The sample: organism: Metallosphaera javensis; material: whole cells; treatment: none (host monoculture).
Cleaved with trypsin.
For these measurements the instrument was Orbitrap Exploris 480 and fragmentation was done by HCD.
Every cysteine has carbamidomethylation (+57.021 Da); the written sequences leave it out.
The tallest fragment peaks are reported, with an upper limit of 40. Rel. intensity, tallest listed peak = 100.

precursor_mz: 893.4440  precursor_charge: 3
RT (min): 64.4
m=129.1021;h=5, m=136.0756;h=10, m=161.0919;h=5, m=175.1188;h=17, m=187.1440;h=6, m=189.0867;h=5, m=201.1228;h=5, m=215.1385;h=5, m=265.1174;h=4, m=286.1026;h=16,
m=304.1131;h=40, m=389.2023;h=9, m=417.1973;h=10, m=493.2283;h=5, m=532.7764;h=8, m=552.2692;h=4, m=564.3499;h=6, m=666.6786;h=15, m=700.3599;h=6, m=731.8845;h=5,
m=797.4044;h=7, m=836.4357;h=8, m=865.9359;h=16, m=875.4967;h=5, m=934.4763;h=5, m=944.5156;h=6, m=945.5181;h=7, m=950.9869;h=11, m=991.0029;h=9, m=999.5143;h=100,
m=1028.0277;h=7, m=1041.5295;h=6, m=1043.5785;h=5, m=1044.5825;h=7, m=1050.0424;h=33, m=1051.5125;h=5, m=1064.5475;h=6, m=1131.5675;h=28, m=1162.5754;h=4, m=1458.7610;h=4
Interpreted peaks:
| m/z | ion |
|---|---|
| 999.5143 | y18++ |
| 304.1131 | b3+ |
| 1050.0424 | y19++ |
| 1131.5675 | y20++ |
| 175.1188 | y1+ |
| 865.9359 | y15++ |
| 286.1026 | b3-H2O+ |
| 950.9869 | y17++ |
| 136.0756 | Y immonium |
| 417.1973 | b4+ |
| 389.2023 | a4+ |
| 991.0029 | y18-NH3++ |
| 836.4357 | y7+ |
| 532.7764 | y9++ |
| 797.4044 | y14++ |
| 1064.5475 | y9+ |
| 1041.5295 | b19-H2O++ |
| 493.2283 | int(DLYT) |
| 189.0867 | b2+ |
| 161.0919 | a2+ |
| 731.8845 | y13++ |
| 265.1174 | int(YT) |
Potential peptides:
- TSDLYTPGIHMAVLDLDKET[+27.9949]GFAR, probability 0.80